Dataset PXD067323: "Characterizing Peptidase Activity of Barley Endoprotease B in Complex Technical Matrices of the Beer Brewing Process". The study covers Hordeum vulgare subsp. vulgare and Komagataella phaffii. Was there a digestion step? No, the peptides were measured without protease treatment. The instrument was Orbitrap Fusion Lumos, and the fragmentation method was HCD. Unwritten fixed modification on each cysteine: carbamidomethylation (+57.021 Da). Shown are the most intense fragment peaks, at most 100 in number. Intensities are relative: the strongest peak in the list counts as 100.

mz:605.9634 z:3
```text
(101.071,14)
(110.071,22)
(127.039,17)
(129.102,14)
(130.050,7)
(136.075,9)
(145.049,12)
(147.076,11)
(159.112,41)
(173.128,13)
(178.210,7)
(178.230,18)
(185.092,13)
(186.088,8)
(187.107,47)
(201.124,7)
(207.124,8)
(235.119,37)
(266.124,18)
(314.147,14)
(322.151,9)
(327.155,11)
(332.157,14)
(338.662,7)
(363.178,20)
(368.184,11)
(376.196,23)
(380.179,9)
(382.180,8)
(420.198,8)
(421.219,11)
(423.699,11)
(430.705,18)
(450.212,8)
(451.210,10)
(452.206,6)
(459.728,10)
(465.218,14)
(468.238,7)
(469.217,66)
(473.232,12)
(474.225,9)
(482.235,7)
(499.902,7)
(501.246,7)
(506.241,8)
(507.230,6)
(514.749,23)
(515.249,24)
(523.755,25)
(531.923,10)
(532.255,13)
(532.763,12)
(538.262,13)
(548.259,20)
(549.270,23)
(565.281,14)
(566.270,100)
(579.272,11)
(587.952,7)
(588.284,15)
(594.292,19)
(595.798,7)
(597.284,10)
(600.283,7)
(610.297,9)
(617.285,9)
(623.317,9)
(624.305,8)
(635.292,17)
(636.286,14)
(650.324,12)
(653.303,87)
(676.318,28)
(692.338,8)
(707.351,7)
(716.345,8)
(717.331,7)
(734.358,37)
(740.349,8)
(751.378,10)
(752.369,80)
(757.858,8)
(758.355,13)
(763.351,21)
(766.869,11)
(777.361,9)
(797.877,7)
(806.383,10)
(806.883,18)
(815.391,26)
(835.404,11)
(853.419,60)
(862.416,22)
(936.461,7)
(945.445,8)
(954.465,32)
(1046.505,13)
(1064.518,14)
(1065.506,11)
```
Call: VSPHQGQQTTVSPHQGQ
Certainty: 99%
PTMs: none | Chemical formula: C75H118N26O27 | Calculated monoisotopic mass: 1814.8660 Da | Precursor error: +1.3 ppm | Intensity explained: 70% | Bonds covered: 13 of 16 | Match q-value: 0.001 | Measured neutral mass: 1814.868 Da | Order taken from the database: V1-S2, G6-Q7, Q15-G16
Peak labels: 147.076 is y1 | 332.157 is y3 | 469.217 is y4 | 566.270 is y5 | 653.303 is y6 | 327.155 is y6++ | 752.369 is y7 | 853.419 is y8 | 954.465 is y9 | 766.869 is y14++ | 815.391 is y15++ | 187.107 is b2 | 421.219 is b4 | 549.270 is b5 | 734.358 is b7 | 862.416 is b8 | 482.235 is b9++ | 1064.518 is b10 | 532.763 is b10++ | 835.404 is b16++ | 130.050 is y1-NH3 | 186.088 is y2-H2O | 314.147 is y3-H2O | 635.292 is y6-H2O | 936.461 is y9-H2O | 1065.506 is y10-NH3 | 597.284 is y11-NH3++ | 757.858 is y14-H2O++ | 758.355 is y14-NH3++ | 806.383 is y15-H2O++ | 532.255 is b5-NH3 | 588.284 is b6-H2O | 716.345 is b7-H2O | 717.331 is b7-NH3 | 945.445 is b9-H2O | 473.232 is b9-H2O++ | 1046.505 is b10-H2O | 523.755 is b10-H2O++ | 159.112 is a2 | 600.283 is prec-NH3+++ | 173.128 is internal-TV-CO | 185.092 is internal-SP | 201.124 is internal-TV | 207.124 is internal-PH-CO | 235.119 is internal-PH | 266.124 is internal-HQ | 322.151 is internal-SPH | 363.178 is internal-PHQ | 420.198 is internal-PHQG | 450.212 is internal-SPHQ | 548.259 is internal-PHQGQ | 676.318 is internal-PHQGQQ | 101.071 is imm(Q) | 110.071 is imm(H) | 806.883 is y15-H2O++ isotope